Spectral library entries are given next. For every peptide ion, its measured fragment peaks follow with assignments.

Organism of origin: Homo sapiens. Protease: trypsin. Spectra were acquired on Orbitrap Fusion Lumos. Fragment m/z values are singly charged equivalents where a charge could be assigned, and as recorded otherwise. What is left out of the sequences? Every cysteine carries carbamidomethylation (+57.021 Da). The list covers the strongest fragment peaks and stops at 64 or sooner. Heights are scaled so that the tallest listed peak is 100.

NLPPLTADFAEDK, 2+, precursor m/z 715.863
1) 102.054: 6 E immonium
2) 110.071: 22
3) 120.080: 25 F immonium
4) 129.102: 24 y1-H2O
5) 130.086: 13 y1-NH3
6) 136.075: 15
7) 147.112: 22 y1
8) 156.076: 93
9) 159.091: 12
10) 173.092: 8
11) 183.112: 8
12) 183.150: 9
13) 187.108: 7
14) 200.139: 33 a2
15) 207.113: 6
16) 211.143: 8
17) 215.138: 6
18) 226.119: 6
19) 227.048: 6
20) 229.119: 8
21) 235.107: 7
22) 240.098: 9
23) 251.150: 15
24) 258.109: 16
25) 262.086: 33
26) 262.140: 35 y2
27) 269.132: 7
28) 269.161: 94
29) 273.120: 6
30) 300.157: 11
31) 308.197: 6 internal LPP
32) 331.107: 46
33) 349.118: 34
34) 368.232: 10
35) 375.224: 8
36) 402.182: 15
37) 420.192: 9
38) 430.176: 82
39) 448.187: 35
40) 455.262: 15
41) 464.248: 6
42) 522.295: 10
43) 533.276: 10
44) 543.260: 12
45) 548.273: 9
46) 553.776: 12 y10²⁺
47) 561.274: 12
48) 595.309: 17 internal PPLTAD
49) 609.293: 8 y5
50) 645.361: 11
51) 670.338: 8
52) 680.324: 7
53) 698.326: 16
54) 795.350: 12 y7
55) 813.403: 8
56) 838.450: 6
57) 866.452: 7
58) 883.480: 13
59) 896.399: 34 y8
60) 1009.468: 10 y9
61) 1047.543: 6
62) 1057.471: 6
63) 1106.537: 30 y10
64) 1203.590: 100 y11
Conf.: secure, 99%